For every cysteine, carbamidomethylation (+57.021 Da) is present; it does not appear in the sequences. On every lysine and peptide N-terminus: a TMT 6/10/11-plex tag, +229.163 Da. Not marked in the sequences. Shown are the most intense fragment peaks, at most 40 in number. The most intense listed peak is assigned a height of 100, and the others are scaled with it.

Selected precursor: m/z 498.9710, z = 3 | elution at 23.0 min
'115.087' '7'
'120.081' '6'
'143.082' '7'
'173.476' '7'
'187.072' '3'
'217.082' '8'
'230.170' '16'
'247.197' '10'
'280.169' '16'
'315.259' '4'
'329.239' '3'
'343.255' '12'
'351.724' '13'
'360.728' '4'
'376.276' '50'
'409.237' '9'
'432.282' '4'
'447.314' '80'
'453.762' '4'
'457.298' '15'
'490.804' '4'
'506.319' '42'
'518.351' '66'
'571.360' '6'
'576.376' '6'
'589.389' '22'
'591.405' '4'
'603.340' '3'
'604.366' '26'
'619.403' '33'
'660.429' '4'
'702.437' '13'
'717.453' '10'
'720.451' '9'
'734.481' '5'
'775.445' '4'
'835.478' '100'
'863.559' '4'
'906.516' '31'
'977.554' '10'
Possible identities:
1) IYITDAAAAK (99%)
Molecular formula: C63[13C]8H117N13[15N]2O19; Calculated monoisotopic mass: 1493.8859 Da; Precursor error: +3.5 ppm; Intensity explained: 77%; Bond coverage: 9 of 9; Observed mass: 1493.891 Da; Order taken from the database: none
Labelled peaks: 115.087 (internal AA-CO), 143.082 (internal AA), 187.072 (internal DA), 217.082 (internal TD), 230.170 (intact tag), 315.259 (a1), 343.255 (b1), 376.276 (y1), 447.314 (y2), 506.319 (b2), 518.351 (y3), 589.389 (y4), 591.405 (a3), 619.403 (b3), 660.429 (y5), 702.437 (b4-H2O), 720.451 (b4), 775.445 (y6), 835.478 (b5), 906.516 (b6), 977.554 (b7)

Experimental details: Organism: Chlamydomonas reinhardtii. The sample: material: extracellular vesicles from culture medium. Cleaved with trypsin. Instrument = Orbitrap Fusion; fragmentation = HCD.